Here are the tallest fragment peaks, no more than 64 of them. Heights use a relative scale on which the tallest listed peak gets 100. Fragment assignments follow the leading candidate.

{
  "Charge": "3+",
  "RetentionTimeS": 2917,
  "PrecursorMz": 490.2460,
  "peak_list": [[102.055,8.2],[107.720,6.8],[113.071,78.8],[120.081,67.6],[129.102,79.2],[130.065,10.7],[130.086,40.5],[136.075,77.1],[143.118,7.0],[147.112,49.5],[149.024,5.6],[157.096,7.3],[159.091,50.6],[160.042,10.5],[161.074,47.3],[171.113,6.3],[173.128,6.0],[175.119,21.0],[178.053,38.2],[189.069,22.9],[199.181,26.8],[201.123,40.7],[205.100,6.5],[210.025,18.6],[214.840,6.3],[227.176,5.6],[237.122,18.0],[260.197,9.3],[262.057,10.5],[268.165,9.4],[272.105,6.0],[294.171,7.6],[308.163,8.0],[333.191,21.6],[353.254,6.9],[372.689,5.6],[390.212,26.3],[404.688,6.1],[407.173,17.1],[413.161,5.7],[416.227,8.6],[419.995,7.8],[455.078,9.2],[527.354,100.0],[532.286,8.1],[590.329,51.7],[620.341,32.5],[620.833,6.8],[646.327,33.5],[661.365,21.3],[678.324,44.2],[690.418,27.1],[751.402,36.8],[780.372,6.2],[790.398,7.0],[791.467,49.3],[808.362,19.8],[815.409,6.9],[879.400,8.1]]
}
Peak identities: y1 +K at 147.112, y2 +W at 333.191, y3 +G at 390.212, y5 +VT at 590.329, y6 +A at 661.365, y7 +Q(+0.98) at 790.398, y11 2+ at 678.324, b4 at 532.286, b6 +M(+15.99)Q(+0.98) at 808.362, b6 2+ at 404.688, b7 +A at 879.400, y1-H2O at 129.102, y1-NH3 at 130.086, y11-CH4SO 2+ at 646.327, a2 at 201.123, a6 at 780.372, F immonium at 120.081, W immonium at 159.091
Proposed peptides:
* IDRFM(+15.99)Q(+0.98)AVTGWK: 0.98
Calculated monoisotopic mass: 1467.7180 Da; Cleavages seen: 8 of 11; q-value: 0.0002; Source protein: Angiotensinogen (AGT, P01019); Residues: 242-253; Taxon: Homo sapiens; Residues the ladder does not order: D2-F4, V8-T9

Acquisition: Species: Homo sapiens. Sample details: material: depleted plasma; treatment: adalimumab; clinical group: axial spondyloarthritis, responder. Digested with trypsin. Acquisition instrument: Q Exactive HF.